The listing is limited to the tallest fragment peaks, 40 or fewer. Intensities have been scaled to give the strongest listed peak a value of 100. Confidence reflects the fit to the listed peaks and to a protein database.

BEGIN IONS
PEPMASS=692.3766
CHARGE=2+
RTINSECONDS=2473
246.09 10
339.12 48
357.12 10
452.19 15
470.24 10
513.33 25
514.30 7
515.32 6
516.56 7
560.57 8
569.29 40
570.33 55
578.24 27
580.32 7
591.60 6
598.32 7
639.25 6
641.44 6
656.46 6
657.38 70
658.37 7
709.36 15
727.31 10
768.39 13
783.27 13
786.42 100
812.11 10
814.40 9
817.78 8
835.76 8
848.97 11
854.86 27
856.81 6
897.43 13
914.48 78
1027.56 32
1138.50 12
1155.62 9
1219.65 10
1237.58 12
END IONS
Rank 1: EVQLQESGPGLVK [favoured] / EVQIQESGPGLVK [outside chance]
The sequence fits with Ile and with Leu.
Measured neutral mass: 1382.739 Da
Peak identities for the first candidate: y2 246.09 | b3-H2O 339.12 | b3 357.12 | b4-H2O 452.19 | b4 470.24 | y5 513.33 | y11-H2O^2 569.29 | y6 570.33 | y11^2 578.24 | b5-H2O 580.32 | b5 598.32 | y7-H2O 639.25 | y7 657.38 | y7 M+1 658.37 | b6-H2O 709.36 | b6 727.31 | y8-H2O 768.39 | y8 786.42 | b7 814.40 | y9-NH3 897.43 | y9 914.48 | y10 1027.56 | b11 1138.50 | y11 1155.62 | b12-H2O 1219.65 | b12 1237.58

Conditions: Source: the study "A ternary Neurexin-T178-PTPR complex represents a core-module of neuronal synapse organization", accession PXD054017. Species listed for the study: Mus musculus and Rattus norvegicus. Sample conditions: material: brain membrane fraction; treatment: affinity purification with anti-NLGN3; method: Orbitrap Elite, CID top10. Protein digestion was performed with trypsin. Fragmentation by CID. Fragment m/z values are accurate only to about 0.5.